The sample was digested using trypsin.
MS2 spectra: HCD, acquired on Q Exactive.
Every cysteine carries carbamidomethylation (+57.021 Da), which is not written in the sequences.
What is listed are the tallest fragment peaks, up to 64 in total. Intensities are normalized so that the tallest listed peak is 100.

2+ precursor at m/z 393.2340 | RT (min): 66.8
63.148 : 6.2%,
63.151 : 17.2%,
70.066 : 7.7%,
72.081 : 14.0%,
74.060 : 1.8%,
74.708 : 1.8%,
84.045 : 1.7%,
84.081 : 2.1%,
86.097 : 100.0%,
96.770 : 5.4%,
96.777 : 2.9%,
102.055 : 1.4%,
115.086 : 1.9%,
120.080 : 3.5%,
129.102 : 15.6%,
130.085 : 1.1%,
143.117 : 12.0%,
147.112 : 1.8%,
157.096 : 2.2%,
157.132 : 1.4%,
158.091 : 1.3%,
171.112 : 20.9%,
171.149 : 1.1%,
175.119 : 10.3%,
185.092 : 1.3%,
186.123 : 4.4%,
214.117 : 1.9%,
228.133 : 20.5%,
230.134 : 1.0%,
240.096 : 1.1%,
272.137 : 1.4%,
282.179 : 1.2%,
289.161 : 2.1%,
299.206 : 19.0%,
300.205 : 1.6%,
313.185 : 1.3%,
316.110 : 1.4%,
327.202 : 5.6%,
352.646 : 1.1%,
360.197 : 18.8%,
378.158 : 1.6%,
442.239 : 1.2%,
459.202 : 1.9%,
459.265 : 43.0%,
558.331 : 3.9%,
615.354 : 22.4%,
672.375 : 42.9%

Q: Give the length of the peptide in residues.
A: 8 residues long.

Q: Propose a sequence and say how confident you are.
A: LGGVVANR [99%]

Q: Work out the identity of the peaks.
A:
- 72.08: Imm-V
- 86.10: Imm-L/I
- 129.10: internal-GV-CO
- 143.12: a2
- 157.10: internal-GV
- 158.09: y1-NH3
- 171.11: b2
- 175.12: y1
- 214.12: internal-GGV
- 228.13: b3
- 230.13: y4^2
- 272.14: y2-NH3
- 289.16: y2
- 299.21: a4
- 313.19: internal-GGVV
- 327.20: b4
- 360.20: y3
- 442.24: y4-NH3
- 459.27: y4
- 558.33: y5
- 615.35: y6
- 672.38: y7

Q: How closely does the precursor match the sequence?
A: Calc. m/z 393.2350, error -2.7 ppm.

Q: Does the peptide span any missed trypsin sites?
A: Missed cleavages: none.

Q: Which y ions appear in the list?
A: y1, y2, y3, y4, y5, y6 and y7.

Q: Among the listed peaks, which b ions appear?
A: b2, b3 and b4.